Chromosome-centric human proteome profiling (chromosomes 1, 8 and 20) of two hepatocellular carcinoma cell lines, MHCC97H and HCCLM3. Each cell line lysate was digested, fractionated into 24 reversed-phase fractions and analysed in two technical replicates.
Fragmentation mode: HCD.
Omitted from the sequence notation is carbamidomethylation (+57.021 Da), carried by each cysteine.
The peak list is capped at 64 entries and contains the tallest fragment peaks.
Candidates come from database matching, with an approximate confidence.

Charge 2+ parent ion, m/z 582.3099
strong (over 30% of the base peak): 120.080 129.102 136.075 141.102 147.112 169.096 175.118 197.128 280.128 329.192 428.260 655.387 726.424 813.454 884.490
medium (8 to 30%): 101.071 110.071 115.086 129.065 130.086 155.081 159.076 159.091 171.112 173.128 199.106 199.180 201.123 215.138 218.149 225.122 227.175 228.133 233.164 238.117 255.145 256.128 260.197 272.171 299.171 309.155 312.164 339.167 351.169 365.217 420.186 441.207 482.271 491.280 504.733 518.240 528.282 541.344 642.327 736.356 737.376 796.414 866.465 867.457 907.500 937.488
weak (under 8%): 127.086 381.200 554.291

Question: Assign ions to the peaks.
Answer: 175.118: y1 +R, 272.171: y2 +P, 329.192: y3 +G, 428.260: y4 +V, 541.344: y5 +L, 655.387: y6 +N, 726.424: y7 +A, 813.454: y8 +S, 884.490: y9 +A, 491.280: y10++ +P, 280.128: b3 +[-17.0265]-QAP, 351.169: b4 +A, 736.356: b8, 255.145: y2-NH3, 312.164: y3-NH3, 482.271: y10-H2O++, 420.186: b5-H2O, 155.081: a2, 141.102: int AP-CO, 159.076: int AS, 169.096: int AP, 228.133: int NL, 238.117: int PAS-H2O, 256.128: int PAS, 299.171: int ANL, 441.207: int PASAN, 554.291: int PASANL, 101.071: immonium Q

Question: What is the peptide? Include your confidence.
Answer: [-17.0265]-QAPASANLVGPR
Confidence: secure, 99%
Competing matches: none

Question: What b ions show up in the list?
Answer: b3, b4 and b8.